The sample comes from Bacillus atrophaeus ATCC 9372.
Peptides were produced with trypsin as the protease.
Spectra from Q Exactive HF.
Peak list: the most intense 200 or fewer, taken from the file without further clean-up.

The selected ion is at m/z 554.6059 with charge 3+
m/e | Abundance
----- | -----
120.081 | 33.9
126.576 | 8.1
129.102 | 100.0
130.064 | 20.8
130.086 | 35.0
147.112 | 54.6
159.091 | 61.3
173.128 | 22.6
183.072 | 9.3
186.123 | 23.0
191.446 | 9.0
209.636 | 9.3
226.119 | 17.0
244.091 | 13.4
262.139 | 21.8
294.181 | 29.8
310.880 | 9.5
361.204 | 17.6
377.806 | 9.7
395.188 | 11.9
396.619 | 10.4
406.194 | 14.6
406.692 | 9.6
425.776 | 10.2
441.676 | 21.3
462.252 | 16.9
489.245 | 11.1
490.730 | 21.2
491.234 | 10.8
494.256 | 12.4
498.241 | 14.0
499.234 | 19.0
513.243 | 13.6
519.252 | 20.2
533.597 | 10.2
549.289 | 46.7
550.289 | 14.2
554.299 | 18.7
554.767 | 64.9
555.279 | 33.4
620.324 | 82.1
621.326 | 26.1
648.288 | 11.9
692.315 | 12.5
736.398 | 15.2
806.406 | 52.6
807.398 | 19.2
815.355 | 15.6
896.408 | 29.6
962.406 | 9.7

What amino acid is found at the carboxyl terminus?
K, that is, lysine.

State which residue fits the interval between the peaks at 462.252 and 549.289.
The two peaks differ by 87.037; this matches serine (S), residue mass 87.032.

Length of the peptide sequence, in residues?
It has 14 residues.

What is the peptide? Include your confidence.
NKHNTNFWASTVDK
Confidence in the match: 99%

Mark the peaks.
120.08 imm. F
129.10 y1-H2O
130.09 y1-NH3
147.11 y1
159.09 imm. W
226.12 b2-NH3
262.14 y2
361.20 y3
395.19 y7-NH3++
462.25 y4
494.26 b4
549.29 y5
550.29 y5 13C
620.32 y6
621.33 y6 13C
692.32 b6-NH3
806.41 y7

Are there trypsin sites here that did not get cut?
Missed sites: 1, after K2.

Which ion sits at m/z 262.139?
The ion observed at m/z 262.139 is y2. It represents the last 2 residues (DK), charge 1+.

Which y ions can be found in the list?
y1, y2, y3, y4, y5, y6 and y7.